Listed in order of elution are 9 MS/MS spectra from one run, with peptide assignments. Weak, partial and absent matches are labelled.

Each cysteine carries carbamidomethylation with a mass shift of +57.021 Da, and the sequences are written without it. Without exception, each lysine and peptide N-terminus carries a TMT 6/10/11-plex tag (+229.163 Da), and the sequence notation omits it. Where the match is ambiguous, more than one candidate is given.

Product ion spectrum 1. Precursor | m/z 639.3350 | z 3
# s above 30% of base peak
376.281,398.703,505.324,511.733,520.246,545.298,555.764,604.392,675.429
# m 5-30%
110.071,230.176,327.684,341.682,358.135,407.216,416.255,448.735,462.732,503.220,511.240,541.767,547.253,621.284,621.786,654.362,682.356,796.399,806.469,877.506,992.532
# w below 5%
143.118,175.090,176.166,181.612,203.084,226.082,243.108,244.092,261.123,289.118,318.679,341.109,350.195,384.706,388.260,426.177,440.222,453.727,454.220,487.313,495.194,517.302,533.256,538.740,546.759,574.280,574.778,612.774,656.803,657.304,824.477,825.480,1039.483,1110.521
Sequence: WEHNQDAMAVEK
Estimated confidence: 99%
Theoretical neutral mass: 1914.9664 Da | Taxon: Escherichia coli
What each peak is: 376.281 = y_1+ | 505.324 = y_2+ | 604.392 = y_3+ | 675.429 = y_4+ | 806.469 = y_5+ | 877.506 = y_6+ | 992.532 = y_7+ | 416.255 = b_1+ | 545.298 = b_2+ | 682.356 = b_3+ | 341.682 = b_3++ | 796.399 = b_4+ | 398.703 = b_4++ | 462.732 = b_5++ | 1039.483 = b_6+ | 520.246 = b_6++ | 1110.521 = b_7+ | 555.764 = b_7++ | 621.284 = b_8++ | 656.803 = b_9++ | 487.313 = y_2-H2O+ | 453.727 = b_5-H2O++ | 454.220 = b_5-NH3++ | 511.240 = b_6-H2O++ | 511.733 = b_6-NH3++ | 546.759 = b_7-H2O++ | 547.253 = b_7-NH3++ | 612.774 = b_8-NH3++ | 388.260 = a_1+ | 517.302 = a_2+ | 654.362 = a_3+ | 175.090 = internal AM-CO | 203.084 = internal AM | 243.108 = internal NQ | 244.092 = internal QD | 358.135 = internal NQD | 495.194 = internal HNQD | 110.071 = H immonium | 621.786 = b_8++ isotope | 657.304 = b_9++ isotope

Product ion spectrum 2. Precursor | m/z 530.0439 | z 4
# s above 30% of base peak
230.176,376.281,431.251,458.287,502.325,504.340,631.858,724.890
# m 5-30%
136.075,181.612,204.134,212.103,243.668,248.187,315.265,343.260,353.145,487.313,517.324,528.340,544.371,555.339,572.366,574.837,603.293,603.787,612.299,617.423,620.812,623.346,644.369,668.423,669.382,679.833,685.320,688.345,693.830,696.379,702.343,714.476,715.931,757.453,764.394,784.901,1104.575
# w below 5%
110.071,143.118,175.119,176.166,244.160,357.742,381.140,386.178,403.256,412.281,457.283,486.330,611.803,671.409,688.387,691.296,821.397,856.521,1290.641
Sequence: IDPNGENDRYPLQK
Estimated confidence: 99%
Theoretical neutral mass: 2116.1319 Da | Taxon: Escherichia coli
What each peak is: 376.281 = y_1+ | 504.340 = y_2+ | 617.423 = y_3+ | 714.476 = y_4+ | 357.742 = y_4++ | 517.324 = y_6++ | 574.837 = y_7++ | 631.858 = y_8++ | 696.379 = y_9++ | 724.890 = y_10++ | 343.260 = b_1+ | 458.287 = b_2+ | 555.339 = b_3+ | 669.382 = b_4+ | 620.812 = b_9++ | 702.343 = b_10++ | 486.330 = y_2-H2O+ | 487.313 = y_2-NH3+ | 244.160 = y_2-NH3++ | 623.346 = y_8-NH3++ | 611.803 = b_9-H2O++ | 612.299 = b_9-NH3++ | 693.830 = b_10-NH3++ | 315.265 = a_1+ | 212.103 = internal PN | 136.075 = Y immonium

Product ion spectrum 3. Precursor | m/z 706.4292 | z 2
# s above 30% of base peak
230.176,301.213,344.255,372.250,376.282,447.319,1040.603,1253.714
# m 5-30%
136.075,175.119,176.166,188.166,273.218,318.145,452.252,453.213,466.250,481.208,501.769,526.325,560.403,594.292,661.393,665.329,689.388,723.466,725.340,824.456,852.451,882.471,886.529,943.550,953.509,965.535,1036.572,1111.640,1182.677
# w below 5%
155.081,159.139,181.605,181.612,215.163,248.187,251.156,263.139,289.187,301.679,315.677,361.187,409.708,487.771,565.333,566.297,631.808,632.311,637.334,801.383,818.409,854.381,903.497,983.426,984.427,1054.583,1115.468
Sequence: AAPGYYLAK
Estimated confidence: 99%
Theoretical neutral mass: 1410.8277 Da | Taxon: Escherichia coli
What each peak is: 376.282 = y_1+ | 447.319 = y_2+ | 560.403 = y_3+ | 723.466 = y_4+ | 886.529 = y_5+ | 943.550 = y_6+ | 1040.603 = y_7+ | 1111.640 = y_8+ | 301.213 = b_1+ | 372.250 = b_2+ | 526.325 = b_4+ | 689.388 = b_5+ | 852.451 = b_6+ | 965.535 = b_7+ | 1036.572 = b_8+ | 273.218 = a_1+ | 344.255 = a_2+ | 661.393 = a_5+ | 824.456 = a_6+ | 155.081 = internal PG | 318.145 = internal PGY | 136.075 = Y immonium

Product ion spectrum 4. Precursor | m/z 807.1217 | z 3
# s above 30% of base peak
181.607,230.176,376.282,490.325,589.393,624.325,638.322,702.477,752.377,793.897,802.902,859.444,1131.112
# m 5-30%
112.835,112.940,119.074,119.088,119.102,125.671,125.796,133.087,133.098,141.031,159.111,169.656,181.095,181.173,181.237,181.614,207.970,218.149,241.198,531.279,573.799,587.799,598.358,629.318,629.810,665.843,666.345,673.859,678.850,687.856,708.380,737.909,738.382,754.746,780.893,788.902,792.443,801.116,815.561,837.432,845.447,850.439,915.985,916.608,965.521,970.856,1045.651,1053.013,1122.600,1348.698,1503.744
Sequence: TQRPSTCNTVETLLVNK
Estimated confidence: 99%
Theoretical neutral mass: 2418.3306 Da | Taxon: Escherichia coli
What each peak is: 376.282 = y_1+ | 490.325 = y_2+ | 589.393 = y_3+ | 702.477 = y_4+ | 815.561 = y_5+ | 916.608 = y_6+ | 1045.651 = y_7+ | 587.799 = b_8++ | 638.322 = b_9++ | 687.856 = b_10++ | 1503.744 = b_11+ | 752.377 = b_11++ | 802.902 = b_12++ | 859.444 = b_13++ | 915.985 = b_14++ | 965.521 = b_15++ | 598.358 = b_3-NH3+ | 629.318 = b_9-H2O++ | 629.810 = b_9-NH3++ | 678.850 = b_10-H2O++ | 793.897 = b_12-H2O++ | 850.439 = b_13-H2O++ | 801.116 = parent-H2O+++

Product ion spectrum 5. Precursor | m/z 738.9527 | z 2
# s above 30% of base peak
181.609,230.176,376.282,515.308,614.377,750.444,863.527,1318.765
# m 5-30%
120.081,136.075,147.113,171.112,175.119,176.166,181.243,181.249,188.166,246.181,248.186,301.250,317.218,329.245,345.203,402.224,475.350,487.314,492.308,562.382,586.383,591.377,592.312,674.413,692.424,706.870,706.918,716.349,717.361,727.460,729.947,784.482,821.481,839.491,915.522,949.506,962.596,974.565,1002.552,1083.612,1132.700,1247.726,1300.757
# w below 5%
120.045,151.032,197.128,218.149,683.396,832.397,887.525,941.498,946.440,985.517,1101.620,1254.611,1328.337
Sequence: DGLVLGMSVK
Estimated confidence: 99%
Theoretical neutral mass: 1475.8787 Da | Taxon: Escherichia coli
What each peak is: 376.282 = y_1+ | 475.350 = y_2+ | 562.382 = y_3+ | 750.444 = y_5+ | 863.527 = y_6+ | 962.596 = y_7+ | 1132.700 = y_9+ | 345.203 = b_1+ | 402.224 = b_2+ | 515.308 = b_3+ | 614.377 = b_4+ | 727.460 = b_5+ | 784.482 = b_6+ | 915.522 = b_7+ | 1002.552 = b_8+ | 1101.620 = b_9+ | 1083.612 = b_9-H2O+ | 487.314 = a_3+ | 586.383 = a_4+ | 887.525 = a_7+ | 974.565 = a_8+ | 729.947 = parent-H2O++ | 171.112 = internal GL

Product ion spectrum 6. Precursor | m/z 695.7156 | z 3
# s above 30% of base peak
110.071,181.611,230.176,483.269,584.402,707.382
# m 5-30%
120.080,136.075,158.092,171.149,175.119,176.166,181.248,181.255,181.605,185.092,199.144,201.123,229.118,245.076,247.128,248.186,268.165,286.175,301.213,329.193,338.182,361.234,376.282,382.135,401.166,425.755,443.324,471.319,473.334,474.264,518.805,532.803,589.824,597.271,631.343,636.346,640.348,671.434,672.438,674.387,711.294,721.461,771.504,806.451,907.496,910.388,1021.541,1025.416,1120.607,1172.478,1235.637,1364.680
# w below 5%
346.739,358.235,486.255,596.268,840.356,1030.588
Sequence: AGLLHEDVNTVAGFGLSR
Estimated confidence: 99%
Theoretical neutral mass: 2084.1217 Da | Taxon: Escherichia coli
What each peak is: 175.119 = y_1+ | 636.346 = y_6+ | 707.382 = y_7+ | 806.451 = y_8+ | 907.496 = y_9+ | 1021.541 = y_10+ | 1120.607 = y_11+ | 1235.637 = y_12+ | 1364.680 = y_13+ | 301.213 = b_1+ | 358.235 = b_2+ | 471.319 = b_3+ | 584.402 = b_4+ | 721.461 = b_5+ | 361.234 = b_5++ | 425.755 = b_6++ | 483.269 = b_7++ | 532.803 = b_8++ | 589.824 = b_9++ | 640.348 = b_10++ | 158.092 = y_1-NH3+ | 474.264 = b_7-H2O++ | 631.343 = b_10-H2O++ | 443.324 = a_3+ | 201.123 = internal TV | 245.076 = internal ED | 382.135 = internal HED | 110.071 = H immonium | 120.080 = F immonium

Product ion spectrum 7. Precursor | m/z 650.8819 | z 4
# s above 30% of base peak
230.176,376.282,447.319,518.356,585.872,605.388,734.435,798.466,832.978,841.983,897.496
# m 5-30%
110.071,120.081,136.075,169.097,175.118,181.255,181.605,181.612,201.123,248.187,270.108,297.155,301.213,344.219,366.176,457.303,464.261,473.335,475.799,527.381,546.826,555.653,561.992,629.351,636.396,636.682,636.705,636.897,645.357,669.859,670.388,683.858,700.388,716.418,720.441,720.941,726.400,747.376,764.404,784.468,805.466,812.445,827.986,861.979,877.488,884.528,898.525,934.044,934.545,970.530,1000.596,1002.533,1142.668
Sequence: NIGDALKEPAQSLAESAAK
Estimated confidence: 99%
Theoretical neutral mass: 2599.4790 Da | Taxon: Escherichia coli
What each peak is: 376.282 = y_1+ | 447.319 = y_2+ | 518.356 = y_3+ | 605.388 = y_4+ | 734.435 = y_5+ | 805.466 = y_6+ | 344.219 = b_1+ | 457.303 = b_2+ | 629.351 = b_4+ | 700.388 = b_5+ | 585.872 = b_7++ | 798.466 = b_11++ | 841.983 = b_12++ | 898.525 = b_13++ | 934.044 = b_14++ | 716.418 = y_5-H2O+ | 832.978 = b_12-H2O++ | 169.097 = internal PA | 934.545 = b_14++ isotope

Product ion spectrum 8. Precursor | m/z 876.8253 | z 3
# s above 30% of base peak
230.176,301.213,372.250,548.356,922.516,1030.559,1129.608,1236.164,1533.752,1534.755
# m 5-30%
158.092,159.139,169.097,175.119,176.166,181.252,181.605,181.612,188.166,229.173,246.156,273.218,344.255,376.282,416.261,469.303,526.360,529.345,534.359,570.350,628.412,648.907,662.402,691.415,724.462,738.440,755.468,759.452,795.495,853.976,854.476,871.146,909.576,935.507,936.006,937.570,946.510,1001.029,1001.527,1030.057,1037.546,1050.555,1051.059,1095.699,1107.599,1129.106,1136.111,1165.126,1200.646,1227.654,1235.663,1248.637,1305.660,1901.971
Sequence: AAPTPAKPMGPNDYMVIGLAR
Estimated confidence: 99%
Theoretical neutral mass: 2627.4333 Da | Taxon: Escherichia coli
What each peak is: 175.119 = y_1+ | 246.156 = y_2+ | 416.261 = y_4+ | 529.345 = y_5+ | 628.412 = y_6+ | 759.452 = y_7+ | 922.516 = y_8+ | 1037.546 = y_9+ | 1248.637 = y_11+ | 1305.660 = y_12+ | 1533.752 = y_14+ | 1030.057 = y_17++ | 1129.106 = y_19++ | 301.213 = b_1+ | 372.250 = b_2+ | 469.303 = b_3+ | 570.350 = b_4+ | 738.440 = b_6+ | 1095.699 = b_7+ | 548.356 = b_7++ | 662.402 = b_9++ | 853.976 = b_13++ | 935.507 = b_14++ | 1001.029 = b_15++ | 1050.555 = b_16++ | 1227.654 = b_20++ | 158.092 = y_1-NH3+ | 344.255 = a_2+ | 871.146 = parent-NH3+++ | 169.097 = internal AP | 854.476 = b_13++ isotope | 936.006 = b_14++ isotope | 1051.059 = b_16++ isotope | 1534.755 = y_14+ isotope

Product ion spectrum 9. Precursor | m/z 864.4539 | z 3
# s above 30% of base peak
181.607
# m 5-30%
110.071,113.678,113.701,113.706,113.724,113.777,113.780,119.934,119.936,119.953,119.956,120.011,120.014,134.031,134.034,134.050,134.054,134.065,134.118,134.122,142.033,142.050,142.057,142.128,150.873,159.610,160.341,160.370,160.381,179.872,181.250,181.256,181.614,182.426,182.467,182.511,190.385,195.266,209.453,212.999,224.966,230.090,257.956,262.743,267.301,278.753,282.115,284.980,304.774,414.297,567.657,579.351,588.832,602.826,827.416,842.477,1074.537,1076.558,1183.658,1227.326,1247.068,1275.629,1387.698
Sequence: ALWNQPAGHLEADETLVEAAAR
Estimated confidence: 60%
What each peak is: 1074.537 = y_10+ | 1387.698 = y_13+ | 414.297 = b_2+ | 842.477 = b_5+ | 602.826 = b_9++ | 110.071 = H immonium

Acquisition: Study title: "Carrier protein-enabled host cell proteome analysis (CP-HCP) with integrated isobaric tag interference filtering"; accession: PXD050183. Organism(s): Escherichia coli. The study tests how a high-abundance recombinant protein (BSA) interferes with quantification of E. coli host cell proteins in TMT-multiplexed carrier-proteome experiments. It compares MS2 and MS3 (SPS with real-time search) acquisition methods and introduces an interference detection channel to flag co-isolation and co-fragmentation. Protein digestion was performed with trypsin. The mass spectrometer used was Orbitrap Fusion, with HCD as the fragmentation method.